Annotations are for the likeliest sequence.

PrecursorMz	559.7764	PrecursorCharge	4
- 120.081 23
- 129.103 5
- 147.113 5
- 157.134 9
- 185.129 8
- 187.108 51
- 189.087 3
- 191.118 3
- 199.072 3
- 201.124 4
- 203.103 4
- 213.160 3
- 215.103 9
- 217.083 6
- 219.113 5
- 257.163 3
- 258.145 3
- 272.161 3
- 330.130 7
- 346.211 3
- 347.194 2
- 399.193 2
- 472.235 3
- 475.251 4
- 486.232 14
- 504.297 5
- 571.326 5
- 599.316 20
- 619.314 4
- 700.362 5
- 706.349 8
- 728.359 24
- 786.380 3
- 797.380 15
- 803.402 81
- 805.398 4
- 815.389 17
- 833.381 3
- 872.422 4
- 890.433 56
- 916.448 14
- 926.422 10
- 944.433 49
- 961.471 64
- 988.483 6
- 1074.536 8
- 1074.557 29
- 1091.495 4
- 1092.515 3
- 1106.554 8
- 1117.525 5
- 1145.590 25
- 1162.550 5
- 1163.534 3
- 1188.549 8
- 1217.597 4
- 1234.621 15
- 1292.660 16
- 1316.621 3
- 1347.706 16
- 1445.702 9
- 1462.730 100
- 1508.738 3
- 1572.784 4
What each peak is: F immonium (120.081), y1-H2O (129.103), y1 (147.113), int AI-CO (157.134), int AI (185.129), int ES-CO (189.087), int FA-CO (191.118), int ES-H2O (199.072), int ES (217.083), int FA (219.113), int IAS (272.161), b7-H2O^2 (399.193), y9-H2O^2 (472.235), b4 (486.232), b5 (599.316), y5 (619.314), a6 (700.362), y6 (706.349), b6 (728.359), y7-NH3 (786.380), b7-H2O (797.380), y7 (803.402), b7 (815.389), y8-H2O (872.422), y8 (890.433), b8-H2O (926.422), b8 (944.433), y9 (961.471), y10 (1074.557), b9 (1091.495), y11 (1145.590), b10 (1162.550), y12 (1292.660), y14 (1508.738)
Possible sequences: {"EREAIESEFAIASPSDSNRK": "almost certain"}
Chemical formula: C93H150N28O36
Calculated monoisotopic mass: 2235.0768 Da
Share of listed intensity explained: 63%
Bond coverage: 13 of 19
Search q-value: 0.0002
Precursor neutral mass: 2235.076 Da

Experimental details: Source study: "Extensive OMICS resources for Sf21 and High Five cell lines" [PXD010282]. Species listed for the study: Spodoptera frugiperda and Trichoplusia ni. The sample: strain: High Five; material: cells; extract: tryptic peptides, high pH reversed-phase prefractionated; method: MaxQuant Andromeda peak list, HCD FTMS. The digestion used trypsin. The peak lists were processed by MaxQuant, which moves fragments of known charge to their 1+ m/z.